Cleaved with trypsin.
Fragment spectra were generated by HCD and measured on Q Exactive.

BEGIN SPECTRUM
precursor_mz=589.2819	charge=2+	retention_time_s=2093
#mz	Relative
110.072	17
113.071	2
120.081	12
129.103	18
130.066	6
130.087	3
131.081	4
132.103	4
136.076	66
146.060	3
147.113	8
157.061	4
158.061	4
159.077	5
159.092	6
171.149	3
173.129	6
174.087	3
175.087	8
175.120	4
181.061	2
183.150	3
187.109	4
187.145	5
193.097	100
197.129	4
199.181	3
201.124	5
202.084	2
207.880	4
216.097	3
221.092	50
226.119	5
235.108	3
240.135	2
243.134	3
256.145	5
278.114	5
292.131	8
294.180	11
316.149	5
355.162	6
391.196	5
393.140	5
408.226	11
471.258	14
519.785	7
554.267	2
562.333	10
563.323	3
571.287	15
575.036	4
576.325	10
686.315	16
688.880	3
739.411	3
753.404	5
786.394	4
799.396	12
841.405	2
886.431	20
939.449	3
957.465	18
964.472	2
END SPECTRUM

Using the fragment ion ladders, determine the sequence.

The 2+ precursor ion, m/z 589.2819, has neutral mass 1176.549 Da.

y series, C-terminal residue first, counted from water plus a proton (19.018):
y1 147.113: +128.095 = K
y2 294.180: +147.067 = F
y3 408.226: +114.046 = N
y4 571.287: +163.061 = Y
y5 686.315: +115.028 = D
y6 799.396: +113.081 = L/I
y7 886.431: +87.035 = S
y8 957.465: +71.034 = A
End of the y ladder to MH+: 220.09 = possibly G + Y (order not shown)

b ions: N-terminus first, starting mass one proton (1.007):
b2 221.092: +220.085 = possibly G + Y (order not shown)
b3 292.131: +71.039 = A

Reading, N- to C-terminus: (220.085 Da)ASLDYNFK (unresolved stretches are given as masses). Read L as L or I.

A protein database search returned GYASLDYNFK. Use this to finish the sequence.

220.085: GY, 220.085 by calculation
Calculated mass 1176.545 Da; observed 1176.549 Da.

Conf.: 99%
Peak annotations:
  147.113 y1
  294.180 y2
  408.226 y3
  571.287 y4
  686.315 y5
  799.396 y6
  886.431 y7
  957.465 y8
  221.092 b2
  292.131 b3
  129.103 y1-18
  130.087 y1-17
  391.196 y3-17
  554.267 y4-17
  939.449 y8-18
  193.097 a2
  131.081 int(AS-28)
  159.077 int(AS)
  173.129 int(SL-28)
  201.124 int(SL)
  235.108 int(YA)
  278.114 int(YN)
  316.149 int(SLD)
  393.140 int(DYN)
  120.081 F immonium
  136.076 Y immonium